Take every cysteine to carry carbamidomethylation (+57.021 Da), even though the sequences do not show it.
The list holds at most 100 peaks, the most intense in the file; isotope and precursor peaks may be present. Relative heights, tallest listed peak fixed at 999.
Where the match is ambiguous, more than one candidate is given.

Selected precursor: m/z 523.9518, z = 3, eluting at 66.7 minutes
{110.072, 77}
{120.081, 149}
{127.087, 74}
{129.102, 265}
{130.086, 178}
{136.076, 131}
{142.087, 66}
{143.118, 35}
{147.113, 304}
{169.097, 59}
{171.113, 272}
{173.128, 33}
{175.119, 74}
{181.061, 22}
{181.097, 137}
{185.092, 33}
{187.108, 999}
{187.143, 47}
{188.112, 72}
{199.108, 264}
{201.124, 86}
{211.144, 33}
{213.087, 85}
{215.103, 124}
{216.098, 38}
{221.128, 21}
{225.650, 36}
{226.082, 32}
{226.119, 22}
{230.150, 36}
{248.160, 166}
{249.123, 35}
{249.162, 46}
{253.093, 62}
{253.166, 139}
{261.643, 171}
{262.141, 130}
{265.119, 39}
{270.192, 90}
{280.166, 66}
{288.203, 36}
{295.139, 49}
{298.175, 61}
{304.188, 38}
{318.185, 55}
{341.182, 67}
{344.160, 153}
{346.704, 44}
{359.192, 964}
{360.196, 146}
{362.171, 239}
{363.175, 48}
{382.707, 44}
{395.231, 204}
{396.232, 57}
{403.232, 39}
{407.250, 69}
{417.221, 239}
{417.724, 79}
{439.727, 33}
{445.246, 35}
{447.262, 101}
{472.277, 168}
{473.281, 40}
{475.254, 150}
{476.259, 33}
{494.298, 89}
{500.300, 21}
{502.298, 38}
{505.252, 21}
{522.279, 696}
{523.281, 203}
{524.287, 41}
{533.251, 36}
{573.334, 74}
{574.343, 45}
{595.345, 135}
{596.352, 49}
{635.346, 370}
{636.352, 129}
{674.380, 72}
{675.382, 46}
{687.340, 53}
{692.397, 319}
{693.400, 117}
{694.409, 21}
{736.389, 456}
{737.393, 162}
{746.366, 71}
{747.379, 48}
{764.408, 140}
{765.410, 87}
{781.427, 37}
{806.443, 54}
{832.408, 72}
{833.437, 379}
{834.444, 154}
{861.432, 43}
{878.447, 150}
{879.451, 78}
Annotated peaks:
- b4, 522.279
- y6, 692.397
- y1, 147.113
- y1-H2O, 129.102
- y3, 395.231
- b4+i, 523.281
- y1-NH3, 130.086
- b4^2, 261.643
- y2, 248.160
- b7, 878.447
- Imm-F, 120.081
- b6, 764.408
- b2-NH3, 253.166
- y5, 595.345
- y6+i, 693.400
- b2, 270.192
- y4, 494.298
- b6+i, 765.410
- b7+i, 879.451
- Imm-H, 110.072
- b2-NH3^2, 127.087
- b3, 407.250
- y5^2, 298.175
- y3+i, 396.232
- b5^2, 318.185
- y7, 806.443
- y5+i, 596.352
- b6-NH3, 747.379
- y2+i, 249.162
- b6^2, 382.707
- y6^2, 346.704
- b4+2i, 524.287
- y2-H2O, 230.150
- PTVF internal, 445.246
- b7^2, 439.727
- b4-NH3, 505.252
- y6+2i, 694.409
Top hit: LRHDLENPTVFTK
Reliability: very strong, 99%
PTMs: none
Formula: C70H112N20O21
Bonds covered: 11 of 12
Observed mass: 1568.834 Da
Order not fixed by the main ion series: L1-R2
Apparently also in the isolation window: DVPTYLPDK/2 at m/z 524.27, with b2 215.103, y2 262.141, y3 359.192, y4 472.277, y6 736.389, y7 833.437

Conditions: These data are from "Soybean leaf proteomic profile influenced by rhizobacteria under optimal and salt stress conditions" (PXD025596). Taxonomy: Glycine max. Conditions of this sample: material: leaf; setting: growth chamber, vermiculite; time: 28 days after planting. The peptides result from digestion with trypsin. The instrument in this experiment was Q Exactive HF.